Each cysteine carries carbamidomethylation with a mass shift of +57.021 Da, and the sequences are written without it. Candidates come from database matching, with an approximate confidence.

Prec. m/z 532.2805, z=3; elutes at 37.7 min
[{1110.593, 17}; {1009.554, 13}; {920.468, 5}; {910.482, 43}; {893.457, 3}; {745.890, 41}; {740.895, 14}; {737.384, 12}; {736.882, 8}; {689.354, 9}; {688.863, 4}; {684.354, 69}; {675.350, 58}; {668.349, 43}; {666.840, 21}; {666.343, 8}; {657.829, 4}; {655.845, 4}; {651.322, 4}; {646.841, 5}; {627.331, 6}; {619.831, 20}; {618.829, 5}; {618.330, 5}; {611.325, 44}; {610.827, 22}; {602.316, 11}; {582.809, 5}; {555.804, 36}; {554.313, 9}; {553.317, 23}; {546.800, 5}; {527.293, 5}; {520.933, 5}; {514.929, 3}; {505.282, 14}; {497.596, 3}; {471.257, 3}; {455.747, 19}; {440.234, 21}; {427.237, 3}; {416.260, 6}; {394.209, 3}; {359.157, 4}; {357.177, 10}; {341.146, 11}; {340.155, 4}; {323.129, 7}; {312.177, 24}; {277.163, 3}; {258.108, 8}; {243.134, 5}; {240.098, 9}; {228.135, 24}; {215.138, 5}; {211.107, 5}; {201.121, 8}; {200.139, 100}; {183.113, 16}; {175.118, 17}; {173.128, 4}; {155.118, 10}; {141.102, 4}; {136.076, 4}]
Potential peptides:
#1 NLEQTVK[+114.0429]DLQHR, near certain, 99%
Chemical formula: C66H111N23O23 | Theoretical neutral mass: 1593.8223 Da | Mass error: -1.7 ppm | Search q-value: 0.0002 | Neutral mass: 1593.820 Da | Residues the ladder does not order: none
Marked peaks: 175.118 (y1), 312.177 (y2), 440.234 (y3), 553.317 (y4), 277.163 (y4²⁺), 668.349 (y5), 910.482 (y6), 455.747 (y6²⁺), 1009.554 (y7), 505.282 (y7²⁺), 1110.593 (y8), 555.804 (y8²⁺), 619.831 (y9²⁺), 684.354 (y10²⁺), 740.895 (y11²⁺), 228.135 (b2), 357.177 (b3), 651.322 (y5-NH3), 893.457 (y6-NH3), 546.800 (y8-H2O²⁺), 610.827 (y9-H2O²⁺), 611.325 (y9-NH3²⁺), 675.350 (y10-H2O²⁺), 211.107 (b2-NH3), 340.155 (b3-NH3), 200.139 (a2), 173.128 (TV-CO internal), 183.113 (TV-H2O internal), 201.121 (TV internal), 215.138 (LE-CO internal), 240.098 (EQ-H2O internal), 243.134 (LE internal), 258.108 (EQ internal), 341.146 (EQT-H2O internal), 359.157 (EQT internal), 471.257 (K[+114.0429]DL internal)

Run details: The sample under study is from Mus musculus. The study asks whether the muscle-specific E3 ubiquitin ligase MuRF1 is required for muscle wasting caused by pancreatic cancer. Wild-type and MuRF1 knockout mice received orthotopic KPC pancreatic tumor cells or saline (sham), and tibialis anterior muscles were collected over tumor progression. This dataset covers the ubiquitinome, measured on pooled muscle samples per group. Conditions of this sample: material: tibialis anterior muscle (pooled); extract: diGly (K-ε-GG) ubiquitin remnant peptide enrichment. The peptides come from proteins digested with trypsin. Recorded with HCD fragmentation (instrument: Orbitrap Fusion Lumos).